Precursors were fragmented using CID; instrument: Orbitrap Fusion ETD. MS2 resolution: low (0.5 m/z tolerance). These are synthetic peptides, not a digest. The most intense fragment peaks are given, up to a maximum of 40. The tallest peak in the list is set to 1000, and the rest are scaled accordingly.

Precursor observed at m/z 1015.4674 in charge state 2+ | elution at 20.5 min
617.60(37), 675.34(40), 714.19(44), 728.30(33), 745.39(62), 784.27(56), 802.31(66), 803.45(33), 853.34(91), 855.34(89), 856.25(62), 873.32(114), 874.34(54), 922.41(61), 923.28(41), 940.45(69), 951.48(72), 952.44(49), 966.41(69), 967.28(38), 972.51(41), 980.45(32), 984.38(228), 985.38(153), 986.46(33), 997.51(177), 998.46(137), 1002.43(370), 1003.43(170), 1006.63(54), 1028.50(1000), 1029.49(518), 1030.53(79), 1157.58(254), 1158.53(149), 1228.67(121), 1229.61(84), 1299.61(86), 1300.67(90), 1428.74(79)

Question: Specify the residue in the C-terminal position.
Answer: K, lysine.

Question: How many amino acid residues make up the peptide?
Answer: 19 residues in total.

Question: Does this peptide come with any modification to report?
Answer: No modifications to list.

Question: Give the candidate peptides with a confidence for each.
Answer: ADGQTEEAAEPGEQLQTQK, 0.99

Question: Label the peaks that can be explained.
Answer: 1028.50 y9, 1029.49 y9 M+1, 1002.43 b10, 1157.58 y10, 984.38 b10-H2O, 1003.43 b10 M+1, 1158.53 y10 M+1, 1228.67 y11, 873.32 b9, 855.34 b9-H2O, 1299.61 y12, 1229.61 y11 M+1, 1428.74 y13, 802.31 b8, 745.39 y6, 922.41 y17^2, 784.27 b8-H2O, 1006.63 prec-H2O^2, 714.19 b7-NH3, 803.45 b8 M+1, 728.30 y6-NH3